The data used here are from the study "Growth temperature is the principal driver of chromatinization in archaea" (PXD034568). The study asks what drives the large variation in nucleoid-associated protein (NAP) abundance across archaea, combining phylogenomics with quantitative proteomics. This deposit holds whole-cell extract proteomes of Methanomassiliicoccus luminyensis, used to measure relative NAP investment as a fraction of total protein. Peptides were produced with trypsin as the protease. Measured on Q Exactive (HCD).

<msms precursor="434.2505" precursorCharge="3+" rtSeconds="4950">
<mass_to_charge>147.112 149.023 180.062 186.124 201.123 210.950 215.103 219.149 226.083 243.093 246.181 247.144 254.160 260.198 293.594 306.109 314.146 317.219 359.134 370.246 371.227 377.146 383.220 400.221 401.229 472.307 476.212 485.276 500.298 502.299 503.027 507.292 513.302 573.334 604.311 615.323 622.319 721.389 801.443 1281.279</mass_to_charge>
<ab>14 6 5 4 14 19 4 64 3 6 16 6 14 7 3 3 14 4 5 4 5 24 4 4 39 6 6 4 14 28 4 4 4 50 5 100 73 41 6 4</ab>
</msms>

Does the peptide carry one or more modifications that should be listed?
No modification to report.

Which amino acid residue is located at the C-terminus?
K = lysine.

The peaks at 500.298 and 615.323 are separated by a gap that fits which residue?
The two peaks differ by 115.025; this matches aspartate (D), residue mass 115.027.

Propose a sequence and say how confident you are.
  RPFVDIANQLK [0.99]

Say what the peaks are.
y1 = 147.112, internal VD = 215.103, internal FV-CO = 219.149, internal FV = 247.144, b2 = 254.160, y2 = 260.198, internal ANQ = 314.146, y3-H2O = 370.246, y3-NH3 = 371.227, b3-H2O = 383.220, b7++ = 400.221, b3 = 401.229, y4-NH3 = 485.276, b4 = 500.298, y4 = 502.299, y5 = 573.334, b5 = 615.323, y7 = 801.443